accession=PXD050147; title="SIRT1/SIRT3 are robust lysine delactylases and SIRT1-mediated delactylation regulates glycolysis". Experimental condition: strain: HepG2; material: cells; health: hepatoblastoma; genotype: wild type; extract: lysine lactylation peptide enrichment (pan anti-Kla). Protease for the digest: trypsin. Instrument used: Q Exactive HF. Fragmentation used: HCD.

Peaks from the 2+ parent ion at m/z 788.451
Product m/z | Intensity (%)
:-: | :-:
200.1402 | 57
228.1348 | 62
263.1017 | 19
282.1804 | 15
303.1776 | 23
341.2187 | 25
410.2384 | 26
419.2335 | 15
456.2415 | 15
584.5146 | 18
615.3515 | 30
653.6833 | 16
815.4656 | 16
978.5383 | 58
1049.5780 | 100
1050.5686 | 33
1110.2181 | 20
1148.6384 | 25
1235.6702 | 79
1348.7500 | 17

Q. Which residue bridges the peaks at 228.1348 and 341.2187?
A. The gap equals 113.0839 and corresponds to leucine or isoleucine (L/I), which has a residue mass of 113.0841.

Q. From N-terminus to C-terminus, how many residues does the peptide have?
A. A total of 14 residues.

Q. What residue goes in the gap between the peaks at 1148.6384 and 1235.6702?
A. Delta = 87.0318; match: serine (S) (residue mass 87.0320).

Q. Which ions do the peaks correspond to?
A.
y3 +GAR: 303.1776
y6 +NVV: 615.3515
y7 +K(lac): 815.4656
y8 +Y: 978.5383
y9 +A: 1049.5780
y10 +V: 1148.6384
y11 +S: 1235.6702
y12 +L: 1348.7500
b2 +NL: 228.1348
b3 +L: 341.2187
b4-H2O: 410.2384
a2: 200.1402

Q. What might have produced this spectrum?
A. NLLSVAYK(lac)NVVGAR
ID confidence: 0.90

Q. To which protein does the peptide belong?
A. 14-3-3 protein eta (YWHAH, Q04917), residues 43 to 56 (other genes whose proteins hold it: 3).

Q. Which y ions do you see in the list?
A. y3, y6, y7, y8, y9, y10, y11 and y12.

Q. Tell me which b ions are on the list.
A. b2 and b3.